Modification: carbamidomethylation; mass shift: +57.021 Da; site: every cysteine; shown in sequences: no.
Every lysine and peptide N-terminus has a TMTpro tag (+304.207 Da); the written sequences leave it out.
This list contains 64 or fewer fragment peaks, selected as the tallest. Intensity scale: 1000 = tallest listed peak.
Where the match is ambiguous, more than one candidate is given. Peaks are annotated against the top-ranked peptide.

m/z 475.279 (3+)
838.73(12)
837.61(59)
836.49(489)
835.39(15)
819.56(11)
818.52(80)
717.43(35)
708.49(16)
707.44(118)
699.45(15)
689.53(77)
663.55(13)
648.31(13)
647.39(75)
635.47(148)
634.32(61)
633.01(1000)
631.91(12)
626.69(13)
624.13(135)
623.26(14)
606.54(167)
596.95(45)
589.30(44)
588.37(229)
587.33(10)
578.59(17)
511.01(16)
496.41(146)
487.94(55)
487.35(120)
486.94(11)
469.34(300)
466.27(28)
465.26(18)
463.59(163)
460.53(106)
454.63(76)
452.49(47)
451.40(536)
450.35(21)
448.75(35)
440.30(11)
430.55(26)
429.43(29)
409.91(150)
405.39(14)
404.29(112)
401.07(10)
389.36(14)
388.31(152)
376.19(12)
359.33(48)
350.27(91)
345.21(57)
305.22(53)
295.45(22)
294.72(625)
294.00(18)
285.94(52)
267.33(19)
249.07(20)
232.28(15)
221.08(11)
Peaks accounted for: y1 +K at 451.40; y2 +H at 588.37; y2²⁺ at 294.72; y3 +E at 717.43; y3²⁺ at 359.33; y4 +T at 818.52; b1 +V at 404.29; b3 +AM at 606.54; b4 +T at 707.44; b5 +E at 836.49; b6²⁺ +H at 487.35; y5-H2O²⁺ at 466.27; b4-H2O at 689.53; b4-H2O²⁺ at 345.21; y4²⁺ or b5-H2O²⁺ at 409.91; p-H2O³⁺ at 469.34; b1 M+1 at 405.39; y1 M+1 at 452.49; y2 M+1 at 589.30; b4 M+1 at 708.49; y4 M+1 at 819.56; b5 M+1 at 837.61
Suggested sequence: VAMTEHK [fairly high]
Chemical formula: C50[13C]14H108N12[15N]4O17S
Backbone bonds with an ion: 5 of 6
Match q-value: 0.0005
Source protein: Sodium/potassium-transporting ATPase subunit alpha-3 (Atp1a3, Q6PIC6)
Position in protein: 29-35
Species: Mus musculus

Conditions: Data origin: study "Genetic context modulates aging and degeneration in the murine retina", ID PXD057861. Sample origin: Mus musculus. Sample details: material: retina; mixed conditions: nine mouse strains at 4, 12 and 18 months, both sexes, plus pooled carrier channel. The proteins had been digested by trypsin. Instrument: Orbitrap Eclipse, CID. Fragments were measured at unit resolution, so match them within 0.5 m/z.